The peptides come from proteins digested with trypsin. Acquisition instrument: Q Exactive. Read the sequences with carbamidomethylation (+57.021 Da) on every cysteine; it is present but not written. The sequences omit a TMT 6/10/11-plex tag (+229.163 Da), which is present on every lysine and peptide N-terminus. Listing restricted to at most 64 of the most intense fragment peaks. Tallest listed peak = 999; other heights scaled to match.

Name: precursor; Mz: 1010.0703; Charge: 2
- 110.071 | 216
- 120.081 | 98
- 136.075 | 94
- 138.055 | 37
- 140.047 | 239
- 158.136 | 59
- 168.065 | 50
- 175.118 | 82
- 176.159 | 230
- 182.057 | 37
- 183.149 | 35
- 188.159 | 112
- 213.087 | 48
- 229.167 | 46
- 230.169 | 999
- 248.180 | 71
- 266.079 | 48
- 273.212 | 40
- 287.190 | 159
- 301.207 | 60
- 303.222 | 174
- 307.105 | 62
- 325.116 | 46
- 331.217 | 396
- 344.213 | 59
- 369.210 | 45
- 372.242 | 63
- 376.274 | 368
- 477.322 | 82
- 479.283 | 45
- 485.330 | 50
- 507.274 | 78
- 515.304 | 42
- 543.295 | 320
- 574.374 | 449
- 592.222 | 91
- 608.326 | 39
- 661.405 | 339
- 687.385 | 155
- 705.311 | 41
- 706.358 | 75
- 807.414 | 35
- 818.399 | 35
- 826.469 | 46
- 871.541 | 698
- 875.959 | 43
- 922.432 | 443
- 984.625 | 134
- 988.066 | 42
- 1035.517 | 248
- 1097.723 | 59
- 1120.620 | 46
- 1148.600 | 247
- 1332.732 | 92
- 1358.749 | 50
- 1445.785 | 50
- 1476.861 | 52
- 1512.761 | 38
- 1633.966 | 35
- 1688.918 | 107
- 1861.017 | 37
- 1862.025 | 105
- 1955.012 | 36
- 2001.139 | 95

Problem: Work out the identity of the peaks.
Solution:
m/z 376.27: y(1) +K
m/z 477.32: y(2) +T
m/z 574.37: y(3) +P
m/z 661.41: y(4) +S
m/z 871.54: y(6) +PI
m/z 984.63: y(7) +L
m/z 1688.92: y(13)
m/z 331.22: b(1) +T
m/z 543.30: b(3) +PD
m/z 706.36: b(4) +Y
m/z 922.43: b(6) +TD
m/z 1035.52: b(7) +I
m/z 1148.60: b(8) +L
m/z 303.22: a(1)
m/z 515.30: a(3)
m/z 213.09: int PD
m/z 592.22: int PDYTD
m/z 705.31: int PDYTDI
m/z 136.08: imm. Y
m/z 230.17: cleaved tag

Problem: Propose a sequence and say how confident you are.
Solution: TPDYTDILPISPTK
Estimated confidence: very strong, 99%

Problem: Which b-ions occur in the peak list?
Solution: b1, b3, b4, b6, b7 and b8.